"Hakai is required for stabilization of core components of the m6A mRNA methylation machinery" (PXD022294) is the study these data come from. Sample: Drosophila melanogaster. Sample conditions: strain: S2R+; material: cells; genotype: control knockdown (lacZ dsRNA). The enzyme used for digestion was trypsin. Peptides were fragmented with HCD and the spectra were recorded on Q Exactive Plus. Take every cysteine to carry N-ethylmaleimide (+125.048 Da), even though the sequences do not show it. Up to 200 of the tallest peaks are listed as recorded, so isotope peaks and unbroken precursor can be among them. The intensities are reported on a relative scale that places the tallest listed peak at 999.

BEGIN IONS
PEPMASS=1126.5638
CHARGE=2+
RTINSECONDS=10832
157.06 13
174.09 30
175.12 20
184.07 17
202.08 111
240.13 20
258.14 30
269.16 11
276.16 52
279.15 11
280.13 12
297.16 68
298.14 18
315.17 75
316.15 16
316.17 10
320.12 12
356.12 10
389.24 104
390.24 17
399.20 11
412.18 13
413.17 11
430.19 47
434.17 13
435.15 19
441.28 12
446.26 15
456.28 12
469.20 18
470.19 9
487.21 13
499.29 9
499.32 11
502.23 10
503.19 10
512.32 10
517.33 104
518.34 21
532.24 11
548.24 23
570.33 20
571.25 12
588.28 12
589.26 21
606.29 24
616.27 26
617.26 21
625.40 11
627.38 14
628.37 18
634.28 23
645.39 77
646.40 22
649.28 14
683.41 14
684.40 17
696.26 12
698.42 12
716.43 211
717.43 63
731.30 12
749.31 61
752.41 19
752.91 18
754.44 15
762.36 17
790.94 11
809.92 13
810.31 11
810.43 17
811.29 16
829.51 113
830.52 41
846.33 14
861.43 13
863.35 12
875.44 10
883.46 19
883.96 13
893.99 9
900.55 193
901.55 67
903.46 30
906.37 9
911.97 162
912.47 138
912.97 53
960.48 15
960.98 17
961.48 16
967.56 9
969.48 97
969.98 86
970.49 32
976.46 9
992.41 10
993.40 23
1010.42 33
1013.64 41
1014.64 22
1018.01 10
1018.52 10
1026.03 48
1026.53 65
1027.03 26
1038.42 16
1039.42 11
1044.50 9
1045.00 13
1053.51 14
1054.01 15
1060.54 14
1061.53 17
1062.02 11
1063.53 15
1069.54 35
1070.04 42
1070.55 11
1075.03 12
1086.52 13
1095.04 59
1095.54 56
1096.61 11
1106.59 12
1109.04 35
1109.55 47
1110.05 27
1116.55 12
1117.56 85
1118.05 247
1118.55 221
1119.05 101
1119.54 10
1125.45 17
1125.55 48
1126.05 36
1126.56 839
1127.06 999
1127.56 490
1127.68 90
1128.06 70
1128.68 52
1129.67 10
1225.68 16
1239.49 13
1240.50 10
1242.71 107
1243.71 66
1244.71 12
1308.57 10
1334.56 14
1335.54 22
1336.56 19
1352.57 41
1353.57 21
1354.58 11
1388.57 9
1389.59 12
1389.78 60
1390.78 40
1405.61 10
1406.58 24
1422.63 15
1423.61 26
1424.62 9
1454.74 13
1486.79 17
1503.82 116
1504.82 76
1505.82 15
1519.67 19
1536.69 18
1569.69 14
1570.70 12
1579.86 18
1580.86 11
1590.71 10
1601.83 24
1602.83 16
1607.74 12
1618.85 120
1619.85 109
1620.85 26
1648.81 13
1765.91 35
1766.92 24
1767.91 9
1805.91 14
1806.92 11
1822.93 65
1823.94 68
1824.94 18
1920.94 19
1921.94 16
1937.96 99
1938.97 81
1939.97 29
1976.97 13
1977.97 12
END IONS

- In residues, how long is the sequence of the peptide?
  20 residues in total.

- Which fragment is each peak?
  276.16 = y2 | 389.24 = y3 | 517.33 = y4 | 645.39 = y5 | 716.43 = y6 | 829.51 = y7 | 900.55 = y8 | 1013.64 = y9 | 1242.71 = y11 | 1389.78 = y12 | 1503.82 = y13 | 752.41 = y13 2+ | 1618.85 = y14 | 809.92 = y14 2+ | 1765.91 = y15 | 883.46 = y15 2+ | 1822.93 = y16 | 911.97 = y16 2+ | 1937.96 = y17 | 969.48 = y17 2+ | 1026.03 = y18 2+ | 1069.54 = y19 2+ | 202.08 = b2 | 315.17 = b3 | 430.19 = b4 | 487.21 = b5 | 634.28 = b6 | 749.31 = b7 | 863.35 = b8 | 1010.42 = b9 | 1239.49 = b11 | 1352.57 = b12 | 1423.61 = b13 | 1536.69 = b14 | 1607.74 = b15 | 1976.97 = b18 | 1053.51 = b19 2+ | 258.14 = y2-H2O | 499.32 = y4-H2O | 627.38 = y5-H2O | 628.37 = y5-NH3 | 698.42 = y6-H2O | 1225.68 = y11-NH3 | 1486.79 = y13-NH3 | 1805.91 = y16-NH3 | 903.46 = y16-NH3 2+ | 1920.94 = y17-NH3 | 960.48 = y17-H2O 2+ | 1060.54 = y19-H2O 2+ | 184.07 = b2-H2O | 297.16 = b3-H2O | 298.14 = b3-NH3 | 412.18 = b4-H2O | 413.17 = b4-NH3 | 469.20 = b5-H2O | 470.19 = b5-NH3 | 616.27 = b6-H2O | 617.26 = b6-NH3 | 731.30 = b7-H2O | 846.33 = b8-NH3 | 992.41 = b9-H2O | 993.40 = b9-NH3 | 1334.56 = b12-H2O | 1335.54 = b12-NH3 | 1405.61 = b13-H2O | 1406.58 = b13-NH3 | 1519.67 = b14-NH3 | 1590.71 = b15-NH3 | 1044.50 = b19-H2O 2+ | 174.09 = a2 | 606.29 = a6 | 1117.56 = precursor-H2O 2+ | 1118.05 = precursor-NH3 2+ | 1126.56 = precursor 2+ | 316.15 = internal-SID | 320.12 = internal-DGF | 434.17 = internal-GFDN | 435.15 = internal-DGFD | 441.28 = internal-LAQK | 499.29 = internal-QKLE | 316.17 = b3 isotope | 390.24 = y3 isotope | 518.34 = y4 isotope | 646.40 = y5 isotope | 717.43 = y6 isotope | 752.91 = y13 2+ isotope | 810.43 = y14 2+ isotope | 830.52 = y7 isotope | 883.96 = y15 2+ isotope | 901.55 = y8 isotope | 912.47 = y16 2+ isotope | 912.97 = y16 2+ 2nd isotope | 960.98 = y17-H2O 2+ isotope | 961.48 = y17-H2O 2+ 2nd isotope | 969.98 = y17 2+ isotope | 970.49 = y17 2+ 2nd isotope | 1014.64 = y9 isotope | 1026.53 = y18 2+ isotope | 1027.03 = y18 2+ 2nd isotope | 1045.00 = b19-H2O 2+ isotope | 1054.01 = b19 2+ isotope | 1070.04 = y19 2+ isotope | 1070.55 = y19 2+ 2nd isotope | 1118.55 = precursor-NH3 2+ isotope | 1119.05 = precursor-NH3 2+ 2nd isotope | 1127.06 = precursor 2+ isotope | 1127.56 = precursor 2+ 2nd isotope | 1128.06 = precursor 2+ 3rd isotope | 1240.50 = b11 isotope | 1243.71 = y11 isotope | 1244.71 = y11 2nd isotope | 1353.57 = b12 isotope | 1354.58 = b12 2nd isotope | 1390.78 = y12 isotope | 1424.62 = b13 isotope | 1504.82 = y13 isotope | 1505.82 = y13 2nd isotope | 1619.85 = y14 isotope | 1620.85 = y14 2nd isotope | 1766.92 = y15 isotope | 1806.92 = y16-NH3 isotope | 1823.94 = y16 isotope | 1824.94 = y16 2nd isotope | 1921.94 = y17-NH3 isotope | 1938.97 = y17 isotope | 1939.97 = y17 2nd isotope | 1977.97 = b18 isotope

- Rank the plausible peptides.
  NSIDGFDNFDNIALAQKLEK
Confidence in the match: 99%
Next best: -

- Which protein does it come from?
  Clathrin heavy chain (Chc, P29742), residues 1483 to 1502.

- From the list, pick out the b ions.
  b2, b3, b4, b5, b6, b7, b8, b9, b11, b12, b13, b14, b15, b18 and b19.

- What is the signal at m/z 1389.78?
  m/z: 1389.78 | Ion: y12 | Description: the last 12 residues (FDNIALAQKLEK), charge 1+

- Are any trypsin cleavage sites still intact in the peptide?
  1: after K17.